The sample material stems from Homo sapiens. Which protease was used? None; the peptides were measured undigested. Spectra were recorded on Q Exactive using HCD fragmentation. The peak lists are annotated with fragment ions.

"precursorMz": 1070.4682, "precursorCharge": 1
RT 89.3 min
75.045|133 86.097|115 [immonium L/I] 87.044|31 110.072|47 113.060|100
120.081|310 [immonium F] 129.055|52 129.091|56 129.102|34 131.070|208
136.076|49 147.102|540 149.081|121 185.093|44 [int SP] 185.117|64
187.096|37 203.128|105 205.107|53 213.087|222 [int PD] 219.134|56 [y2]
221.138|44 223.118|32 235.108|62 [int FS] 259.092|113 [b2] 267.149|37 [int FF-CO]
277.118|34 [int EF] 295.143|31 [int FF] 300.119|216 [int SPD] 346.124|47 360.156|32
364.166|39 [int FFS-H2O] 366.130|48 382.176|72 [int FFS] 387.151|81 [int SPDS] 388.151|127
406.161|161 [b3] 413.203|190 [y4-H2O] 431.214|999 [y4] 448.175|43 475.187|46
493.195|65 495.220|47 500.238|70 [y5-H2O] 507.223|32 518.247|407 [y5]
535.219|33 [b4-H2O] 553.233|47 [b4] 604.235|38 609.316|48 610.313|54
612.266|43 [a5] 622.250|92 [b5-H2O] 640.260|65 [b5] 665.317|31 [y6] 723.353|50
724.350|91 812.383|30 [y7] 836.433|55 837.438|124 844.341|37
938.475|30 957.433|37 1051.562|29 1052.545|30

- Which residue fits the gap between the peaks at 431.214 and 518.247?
  Observed difference: 87.033. Matching residue: serine (S). Residue mass: 87.032.

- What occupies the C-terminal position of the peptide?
  Leucine or isoleucine (L/I).

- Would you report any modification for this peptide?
  No modifications to list.

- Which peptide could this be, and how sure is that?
  EEFFSPDSL
Match confidence: confident, 99%

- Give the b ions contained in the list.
  b2, b3, b4 and b5.

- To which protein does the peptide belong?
  Zinc finger and BTB domain-containing protein 5 (ZBTB5, O15062), residues 230 to 238.